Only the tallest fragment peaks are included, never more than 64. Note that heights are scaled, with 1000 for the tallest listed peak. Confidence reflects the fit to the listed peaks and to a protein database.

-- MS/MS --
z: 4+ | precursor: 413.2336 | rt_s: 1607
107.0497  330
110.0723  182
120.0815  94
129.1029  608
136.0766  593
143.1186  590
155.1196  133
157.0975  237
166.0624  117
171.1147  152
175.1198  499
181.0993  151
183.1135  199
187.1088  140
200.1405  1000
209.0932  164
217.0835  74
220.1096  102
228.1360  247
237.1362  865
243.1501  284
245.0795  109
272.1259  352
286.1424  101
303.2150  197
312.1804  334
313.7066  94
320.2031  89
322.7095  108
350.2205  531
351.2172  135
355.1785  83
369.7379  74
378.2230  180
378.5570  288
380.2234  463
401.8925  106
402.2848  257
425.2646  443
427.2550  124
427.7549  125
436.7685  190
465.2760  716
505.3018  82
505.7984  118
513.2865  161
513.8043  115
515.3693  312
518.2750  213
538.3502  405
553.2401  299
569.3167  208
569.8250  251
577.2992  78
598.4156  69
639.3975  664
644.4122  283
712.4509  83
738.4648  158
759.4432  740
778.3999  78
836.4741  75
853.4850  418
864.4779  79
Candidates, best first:
1. VHIYE[Dehydrated]PGLDELVKR, probable, 90%
Formula: C76H120N20O21
Theoretical neutral mass: 1648.8937 Da
Precursor mass error: +7.0 ppm
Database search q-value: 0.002
Observed mass: 1648.905 Da
Stretches of unproven order: V1-H2
Peak labels:
110.07	imm H
136.08	imm Y
143.12	GL-CO internal
171.11	GL internal
175.12	y1
181.10	E[Dehydrated]P-CO internal
209.09	E[Dehydrated]P internal
217.08	DE-CO internal
237.14	b2
245.08	DE internal
286.14	GLD internal
303.22	y2
313.71	y5-H2O++
322.71	y5++
350.22	b3
380.22	y6++
402.28	y3
436.77	y7++
465.28	y8++
513.29	b4
513.80	y9++
515.37	y4
569.32	y10++
644.41	y5
759.44	y6
778.40	b7

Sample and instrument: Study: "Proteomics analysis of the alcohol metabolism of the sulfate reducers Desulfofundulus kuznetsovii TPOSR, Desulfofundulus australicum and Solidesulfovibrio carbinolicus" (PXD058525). The sample: material: cells; genotype: wild type; treatment: electron donor: methanol; dose: 20 mM; medium: sulfate basal medium with cobalt and vitamin B12; time: mid-exponential phase. enzyme=trypsin. Mass spectrometer Orbitrap Exploris 480, fragmentation HCD.